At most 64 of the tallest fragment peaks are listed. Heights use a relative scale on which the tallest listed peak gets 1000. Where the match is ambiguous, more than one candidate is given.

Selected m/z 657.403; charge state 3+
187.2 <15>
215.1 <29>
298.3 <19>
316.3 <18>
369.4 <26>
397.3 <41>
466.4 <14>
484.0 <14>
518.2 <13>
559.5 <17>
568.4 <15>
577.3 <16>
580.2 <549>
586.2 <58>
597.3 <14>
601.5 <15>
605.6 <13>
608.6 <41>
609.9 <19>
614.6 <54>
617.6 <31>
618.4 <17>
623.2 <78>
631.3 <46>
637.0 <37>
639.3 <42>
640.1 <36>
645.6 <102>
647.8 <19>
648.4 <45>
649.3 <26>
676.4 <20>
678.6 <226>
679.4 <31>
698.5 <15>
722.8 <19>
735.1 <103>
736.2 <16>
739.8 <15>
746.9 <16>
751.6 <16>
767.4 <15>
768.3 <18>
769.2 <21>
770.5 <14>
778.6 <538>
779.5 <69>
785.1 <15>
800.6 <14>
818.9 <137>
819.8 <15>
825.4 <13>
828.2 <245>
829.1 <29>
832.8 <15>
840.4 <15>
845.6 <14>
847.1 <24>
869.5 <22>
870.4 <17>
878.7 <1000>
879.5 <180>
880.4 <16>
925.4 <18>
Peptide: TLTVSIPLVDLLKPFSVK
Estimated confidence: 99%
Also possible: n/a
PTMs: none
Calculated monoisotopic mass: 1969.1864 Da
Intensity explained: 64%
Bonds covered: 5 of 17
Precursor neutral mass: 1969.187 Da
Stretches of unproven order: T1-L2, P7-K18
Fragment annotation: 215.1 b2, 397.3 b4-H2O, 580.2 y16-H2O³⁺, 586.2 y16³⁺, 678.6 y12²⁺, 735.1 y13²⁺, 778.6 y14²⁺, 828.2 y15²⁺, 869.5 y16-H2O²⁺, 878.7 y16²⁺

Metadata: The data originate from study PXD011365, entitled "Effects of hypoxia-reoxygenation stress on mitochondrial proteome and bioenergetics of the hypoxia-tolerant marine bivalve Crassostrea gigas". Organism(s): Magallana gigas. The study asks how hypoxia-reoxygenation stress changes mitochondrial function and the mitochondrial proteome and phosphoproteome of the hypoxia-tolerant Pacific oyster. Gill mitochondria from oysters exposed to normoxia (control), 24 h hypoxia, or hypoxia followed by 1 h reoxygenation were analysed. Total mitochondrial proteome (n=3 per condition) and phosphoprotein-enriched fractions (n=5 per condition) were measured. Sample conditions: material: gill mitochondria; extract: phosphoprotein-enriched mitochondrial proteins. Enzyme: trypsin. MS2 resolution: low (0.5 m/z tolerance).